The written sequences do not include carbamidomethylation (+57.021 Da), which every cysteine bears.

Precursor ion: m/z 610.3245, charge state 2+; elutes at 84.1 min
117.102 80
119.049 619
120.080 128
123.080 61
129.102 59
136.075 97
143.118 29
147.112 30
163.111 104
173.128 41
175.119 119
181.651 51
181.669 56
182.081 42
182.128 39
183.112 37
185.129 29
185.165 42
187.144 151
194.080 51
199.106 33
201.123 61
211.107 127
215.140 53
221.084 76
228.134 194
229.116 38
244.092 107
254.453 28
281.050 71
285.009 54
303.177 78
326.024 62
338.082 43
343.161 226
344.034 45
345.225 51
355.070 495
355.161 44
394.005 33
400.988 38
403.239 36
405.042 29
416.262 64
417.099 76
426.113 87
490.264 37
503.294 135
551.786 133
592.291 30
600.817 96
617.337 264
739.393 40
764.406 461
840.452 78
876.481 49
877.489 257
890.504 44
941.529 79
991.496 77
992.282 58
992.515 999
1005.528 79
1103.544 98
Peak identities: 175.119 y1, 303.177 y3, 416.262 y4, 503.294 y5, 617.337 y6, 764.406 y7, 877.489 y8, 992.515 y9, 228.134 b2, 343.161 b3, 1103.544 y10-NH3, 551.786 y10-H2O^2, 211.107 b2-NH3, 173.128 internal SL-CO, 183.112 internal SL-H2O, 201.123 internal SL, 229.116 internal DL, 244.092 internal QD, 120.080 immonium F
Assignment: VQDLFNSLGAR (high)
Mods: none | Chemical formula: C53H86N16O17 | Monoisotopic mass: 1218.6357 Da | Intensity explained: 50% | Cleavages seen: 8 of 10 | Protein match: Conserved protein (Rv0052, I6Y6S3) | Measured neutral mass: 1218.634 Da | Order not shown by the fragments: V1-Q2, G9-A10

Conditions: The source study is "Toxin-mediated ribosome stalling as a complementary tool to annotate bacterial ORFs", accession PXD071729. Source species: Mycobacterium tuberculosis H37Rv. Protein cleavage by trypsin. Spectra from Orbitrap Eclipse.